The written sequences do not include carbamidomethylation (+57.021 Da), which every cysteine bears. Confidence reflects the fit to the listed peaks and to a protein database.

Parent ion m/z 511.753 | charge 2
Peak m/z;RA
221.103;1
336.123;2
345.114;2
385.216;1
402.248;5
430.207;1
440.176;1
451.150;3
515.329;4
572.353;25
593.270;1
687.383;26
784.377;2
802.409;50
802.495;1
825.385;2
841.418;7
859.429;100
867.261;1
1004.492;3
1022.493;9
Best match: YGDDGLNLR [0.99]
Theoretical neutral mass: 1021.4829 Da
Matched intensity: 93%
Assignments: 336.123 -> b3, 385.216 -> y3-17, 402.248 -> y3, 451.150 -> b4, 515.329 -> y4, 572.353 -> y5, 687.383 -> y6, 802.409 -> y7, 841.418 -> y8-18, 859.429 -> y8, 1022.493 -> prec

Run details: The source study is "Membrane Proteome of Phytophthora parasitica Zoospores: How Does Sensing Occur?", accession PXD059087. The sample is from Phytophthora nicotianae. Sample details: material: zoospore flagella membrane fraction; time: zoospore stage; medium: V8 liquid medium, then 2% water agar for 7 days, zoospores released in water; extract: membrane-enriched (Mem-PER), SDS-PAGE gel band in-gel tryptic digest. The peptides come from proteins digested with trypsin. Data were collected on timsTOF Pro.